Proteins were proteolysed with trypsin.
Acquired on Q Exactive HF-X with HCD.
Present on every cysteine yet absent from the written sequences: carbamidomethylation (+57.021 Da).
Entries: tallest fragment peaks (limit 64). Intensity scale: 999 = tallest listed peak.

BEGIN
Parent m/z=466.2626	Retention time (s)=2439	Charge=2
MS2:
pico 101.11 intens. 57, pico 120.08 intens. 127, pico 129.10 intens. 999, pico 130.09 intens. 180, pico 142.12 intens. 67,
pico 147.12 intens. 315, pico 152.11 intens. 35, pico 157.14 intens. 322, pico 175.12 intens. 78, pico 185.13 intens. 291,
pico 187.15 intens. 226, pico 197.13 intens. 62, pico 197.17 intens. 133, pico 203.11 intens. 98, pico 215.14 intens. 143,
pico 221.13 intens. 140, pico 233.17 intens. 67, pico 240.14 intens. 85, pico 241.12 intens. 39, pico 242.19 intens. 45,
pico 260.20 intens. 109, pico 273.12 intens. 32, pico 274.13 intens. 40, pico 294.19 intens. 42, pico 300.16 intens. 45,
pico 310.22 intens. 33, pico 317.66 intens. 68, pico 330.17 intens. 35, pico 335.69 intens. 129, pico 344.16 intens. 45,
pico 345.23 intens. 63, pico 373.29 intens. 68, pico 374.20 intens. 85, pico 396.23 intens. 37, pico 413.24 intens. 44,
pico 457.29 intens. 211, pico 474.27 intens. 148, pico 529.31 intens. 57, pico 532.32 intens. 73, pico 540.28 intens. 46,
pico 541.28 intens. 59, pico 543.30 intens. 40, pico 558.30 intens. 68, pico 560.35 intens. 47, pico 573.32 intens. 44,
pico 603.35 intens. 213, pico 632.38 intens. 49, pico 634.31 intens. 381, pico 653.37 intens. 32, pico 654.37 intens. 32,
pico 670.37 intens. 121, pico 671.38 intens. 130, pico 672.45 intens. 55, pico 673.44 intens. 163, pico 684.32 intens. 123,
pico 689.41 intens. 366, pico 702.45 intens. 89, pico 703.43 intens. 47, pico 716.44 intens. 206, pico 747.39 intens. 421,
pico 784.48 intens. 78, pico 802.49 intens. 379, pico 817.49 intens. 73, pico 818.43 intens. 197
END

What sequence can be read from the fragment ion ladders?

Neutral precursor mass: 930.511 Da, from m/z 466.2626 at charge 2+.

y series, read from the C-terminus, starting from water plus a proton (19.018):
y1 175.12: +156.10 = R
y3 345.23: +170.11 = perhaps A + V, or G + L/I (order unknown)
y4 474.27: +129.04 = E
y5 634.31: +160.04 = C(+57.02)
y6 747.39: +113.08 = L/I
y7 818.43: +71.04 = A
Final y -> MH+: 113.09 = L/I

Reading, N- to C-terminus: LALCE[170.11]R (unresolved stretches are given as masses). L = Leu or Ile.

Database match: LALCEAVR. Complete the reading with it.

170.11: AV, 170.106 by calculation
Total: 930.496 Da calculated, 930.511 Da from the precursor.

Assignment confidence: almost certain
Peak labels:
157.14 → a2
175.12 → y1
185.13 → b2
300.16 → EAV internal
317.66 → y5++
345.23 → y3
374.20 → y6++
474.27 → y4
634.31 → y5
747.39 → y6
818.43 → y7